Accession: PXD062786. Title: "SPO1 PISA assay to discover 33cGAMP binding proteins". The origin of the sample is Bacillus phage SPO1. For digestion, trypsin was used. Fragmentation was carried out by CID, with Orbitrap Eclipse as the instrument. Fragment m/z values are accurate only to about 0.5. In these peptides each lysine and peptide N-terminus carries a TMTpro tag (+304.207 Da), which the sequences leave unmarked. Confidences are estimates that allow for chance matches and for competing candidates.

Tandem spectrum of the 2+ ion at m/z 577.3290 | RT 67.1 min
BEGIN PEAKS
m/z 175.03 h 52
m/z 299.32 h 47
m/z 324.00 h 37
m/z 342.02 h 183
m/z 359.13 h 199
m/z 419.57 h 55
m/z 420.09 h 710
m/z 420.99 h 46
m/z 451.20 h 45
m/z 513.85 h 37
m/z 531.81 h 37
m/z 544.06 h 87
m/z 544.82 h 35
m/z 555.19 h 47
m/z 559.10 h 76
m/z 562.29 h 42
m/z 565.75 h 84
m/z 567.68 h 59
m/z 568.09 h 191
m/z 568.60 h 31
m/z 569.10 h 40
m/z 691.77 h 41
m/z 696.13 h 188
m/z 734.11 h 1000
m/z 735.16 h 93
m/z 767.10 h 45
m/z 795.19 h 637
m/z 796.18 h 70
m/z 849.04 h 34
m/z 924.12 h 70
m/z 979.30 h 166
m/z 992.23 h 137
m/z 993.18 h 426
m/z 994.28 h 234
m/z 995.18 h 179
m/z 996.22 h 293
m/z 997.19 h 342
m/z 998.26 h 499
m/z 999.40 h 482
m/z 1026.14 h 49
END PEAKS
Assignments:
- 175.03: y1
- 359.13: y3
- 734.11: y6
- 420.09: b1
- 696.13: b3
- 795.19: b4
- 979.30: b6
- 342.02: y3-NH3
- 555.19: a2
- 568.09: parent-H2O^2
- 420.99: b1+i
- 735.16: y6+i
- 796.18: b4+i
Putative peptide: DYLVPSR
Estimated confidence: medium, 75%